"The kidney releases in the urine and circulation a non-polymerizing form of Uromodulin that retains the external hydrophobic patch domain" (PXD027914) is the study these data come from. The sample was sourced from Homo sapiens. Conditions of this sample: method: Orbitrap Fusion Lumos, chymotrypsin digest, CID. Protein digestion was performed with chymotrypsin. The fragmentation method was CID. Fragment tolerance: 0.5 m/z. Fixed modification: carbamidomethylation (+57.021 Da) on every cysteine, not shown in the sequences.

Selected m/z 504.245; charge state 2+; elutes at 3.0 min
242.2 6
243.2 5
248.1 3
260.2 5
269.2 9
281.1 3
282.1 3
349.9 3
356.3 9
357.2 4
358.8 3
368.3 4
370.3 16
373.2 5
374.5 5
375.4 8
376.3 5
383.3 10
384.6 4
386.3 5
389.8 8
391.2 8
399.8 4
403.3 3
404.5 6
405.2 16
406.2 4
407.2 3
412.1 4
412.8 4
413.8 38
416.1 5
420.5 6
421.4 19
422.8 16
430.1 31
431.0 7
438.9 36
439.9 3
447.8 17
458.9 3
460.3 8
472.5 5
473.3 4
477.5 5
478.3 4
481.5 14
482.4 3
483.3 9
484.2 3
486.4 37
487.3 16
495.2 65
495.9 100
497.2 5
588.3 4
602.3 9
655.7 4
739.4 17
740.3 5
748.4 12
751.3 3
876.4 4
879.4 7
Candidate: KKEDSCQL 0.99
Theoretical neutral mass: 1006.4753 Da | Explained intensity: 22% | Cleavages seen: 6 of 7 | Protein match: Protein AMBP (AMBP, P02760) | Protein positions: 226-233 | Observed mass: 1006.475 Da | Termini: one end was not made by the enzyme | Order taken from the database: D4-S5
Labelled peaks: [(260.2, "y2"), (751.3, "y6"), (879.4, "y7"), (386.3, "b3"), (588.3, "b5"), (748.4, "b6"), (876.4, "b7"), (438.9, "b7(2+)"), (368.3, "b3-H2O"), (483.3, "b4-H2O"), (495.2, "p-H2O(2+)")]